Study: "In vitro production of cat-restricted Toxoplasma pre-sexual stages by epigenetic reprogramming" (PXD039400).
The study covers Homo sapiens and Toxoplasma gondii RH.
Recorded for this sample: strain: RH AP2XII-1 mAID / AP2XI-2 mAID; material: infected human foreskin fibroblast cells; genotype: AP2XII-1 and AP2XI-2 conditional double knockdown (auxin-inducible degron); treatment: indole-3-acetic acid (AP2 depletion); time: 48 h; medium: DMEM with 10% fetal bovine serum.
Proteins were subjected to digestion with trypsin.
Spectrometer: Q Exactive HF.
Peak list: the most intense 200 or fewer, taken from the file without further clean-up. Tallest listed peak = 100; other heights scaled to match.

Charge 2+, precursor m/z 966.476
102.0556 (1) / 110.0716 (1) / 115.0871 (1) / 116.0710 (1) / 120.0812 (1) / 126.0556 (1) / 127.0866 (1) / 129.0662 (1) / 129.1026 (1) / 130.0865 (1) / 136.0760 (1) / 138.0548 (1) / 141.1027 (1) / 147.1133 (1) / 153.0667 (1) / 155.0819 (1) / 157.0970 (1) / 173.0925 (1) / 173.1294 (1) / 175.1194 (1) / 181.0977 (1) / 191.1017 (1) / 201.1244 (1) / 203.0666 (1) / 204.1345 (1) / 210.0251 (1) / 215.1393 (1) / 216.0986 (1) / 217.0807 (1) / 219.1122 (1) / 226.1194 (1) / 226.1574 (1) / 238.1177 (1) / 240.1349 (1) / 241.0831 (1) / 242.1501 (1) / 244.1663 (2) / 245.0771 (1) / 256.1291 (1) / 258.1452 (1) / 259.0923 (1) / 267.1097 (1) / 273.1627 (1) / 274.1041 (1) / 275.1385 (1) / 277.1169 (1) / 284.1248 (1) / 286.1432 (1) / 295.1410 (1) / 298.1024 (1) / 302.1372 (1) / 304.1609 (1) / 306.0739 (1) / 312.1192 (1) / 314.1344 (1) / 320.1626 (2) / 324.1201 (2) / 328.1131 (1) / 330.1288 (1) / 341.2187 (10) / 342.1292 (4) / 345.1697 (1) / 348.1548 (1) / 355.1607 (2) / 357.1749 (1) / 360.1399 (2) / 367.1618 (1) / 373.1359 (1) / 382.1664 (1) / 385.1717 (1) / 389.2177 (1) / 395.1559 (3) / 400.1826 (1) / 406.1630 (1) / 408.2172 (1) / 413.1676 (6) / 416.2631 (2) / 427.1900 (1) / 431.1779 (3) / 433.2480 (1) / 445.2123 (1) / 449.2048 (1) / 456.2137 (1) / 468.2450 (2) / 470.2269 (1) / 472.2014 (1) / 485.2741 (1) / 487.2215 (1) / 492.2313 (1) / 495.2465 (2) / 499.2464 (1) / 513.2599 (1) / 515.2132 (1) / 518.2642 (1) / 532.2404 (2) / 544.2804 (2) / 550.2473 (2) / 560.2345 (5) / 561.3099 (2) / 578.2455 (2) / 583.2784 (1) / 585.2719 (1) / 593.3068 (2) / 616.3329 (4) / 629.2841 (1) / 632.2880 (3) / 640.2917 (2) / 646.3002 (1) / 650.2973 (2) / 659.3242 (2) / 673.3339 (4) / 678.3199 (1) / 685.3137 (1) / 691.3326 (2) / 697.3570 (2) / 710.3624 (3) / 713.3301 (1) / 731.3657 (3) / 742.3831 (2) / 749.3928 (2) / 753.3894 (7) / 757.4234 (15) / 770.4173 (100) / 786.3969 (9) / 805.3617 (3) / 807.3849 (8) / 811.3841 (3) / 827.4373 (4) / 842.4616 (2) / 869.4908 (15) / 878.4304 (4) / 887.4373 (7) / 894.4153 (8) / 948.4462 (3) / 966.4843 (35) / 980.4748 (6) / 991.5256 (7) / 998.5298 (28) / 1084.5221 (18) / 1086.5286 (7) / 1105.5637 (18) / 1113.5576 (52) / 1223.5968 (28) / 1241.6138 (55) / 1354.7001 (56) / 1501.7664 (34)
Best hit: EETAFLQDEVPGAELQR
Assignment confidence: almost certain
Formula: C83H130N22O31
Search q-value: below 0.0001
Protein's organism: Toxoplasma gondii
Measured neutral mass: 1930.937 Da
Order not shown by the fragments: P11-E14, L15-Q16
Peak labels: 175.12 [y1], 416.26 [y3], 770.42 [y7], 869.49 [y8], 998.53 [y9], 1113.56 [y10], 1241.61 [y11], 1354.70 [y12], 1501.77 [y13], 259.09 [b2], 360.14 [b3], 431.18 [b4], 578.25 [b5], 691.33 [b6], 753.39 [y7-NH3], 1223.60 [y11-H2O], 742.38 [y13-H2O 2+], 241.08 [b2-H2O], 342.13 [b3-H2O], 413.17 [b4-H2O], 560.23 [b5-H2O], 102.06 [a1], 127.09 [internal PG-CO], 129.07 [internal GA], 155.08 [internal PG], 173.09 [internal TA], 217.08 [internal DE-CO], 219.11 [internal AF], 226.12 [internal PGA], 242.15 [internal LQ], 245.08 [internal DE], 284.12 [internal ETA-H2O], 302.14 [internal ETA], 320.16 [internal TAF], 355.16 [internal PGAE], 357.17 [internal LQD], 373.14 [internal QDE], 389.22 [internal FLQ], 433.25 [internal TAFL], 449.20 [internal ETAF], 468.25 [internal PGAEL], 472.20 [internal QDEV], 120.08 [imm F]